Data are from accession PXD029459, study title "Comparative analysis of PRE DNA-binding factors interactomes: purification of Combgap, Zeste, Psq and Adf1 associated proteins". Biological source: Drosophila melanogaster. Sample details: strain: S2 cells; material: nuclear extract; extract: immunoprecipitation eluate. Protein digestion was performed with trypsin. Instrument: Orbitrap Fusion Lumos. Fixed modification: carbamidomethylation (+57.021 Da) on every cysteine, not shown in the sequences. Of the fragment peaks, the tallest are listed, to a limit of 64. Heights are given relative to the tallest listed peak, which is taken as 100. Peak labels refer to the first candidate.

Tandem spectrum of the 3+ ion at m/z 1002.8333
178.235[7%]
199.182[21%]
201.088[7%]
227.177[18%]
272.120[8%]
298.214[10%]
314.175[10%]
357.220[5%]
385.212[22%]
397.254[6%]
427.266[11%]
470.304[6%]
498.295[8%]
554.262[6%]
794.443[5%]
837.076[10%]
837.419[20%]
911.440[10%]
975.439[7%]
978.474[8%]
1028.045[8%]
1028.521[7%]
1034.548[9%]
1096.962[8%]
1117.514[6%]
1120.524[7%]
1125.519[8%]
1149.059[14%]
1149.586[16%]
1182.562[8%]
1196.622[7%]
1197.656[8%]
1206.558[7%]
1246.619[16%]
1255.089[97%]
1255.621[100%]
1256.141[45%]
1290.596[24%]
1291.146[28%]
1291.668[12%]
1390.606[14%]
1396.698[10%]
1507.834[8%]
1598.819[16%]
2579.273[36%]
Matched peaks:
ion	m/z
a2	199.182
b2	227.177
b3	298.214
y3	397.254
b5	498.295
y16++	978.474
y20++	1149.059
y9	1196.622
y21++	1206.558
y22++	1255.089
y23++	1290.596
y13	1598.819
Hits:
- ILAEAPDGGQVEEVSDTVDTWHFIHLK, highly likely
Error: +0.3 ppm
Matched intensity: 33%
Backbone bonds with an ion: 10 of 26
Order not shown by the fragments: G8-V11, E12-V14, S15-V18, D19-I24, H25-K27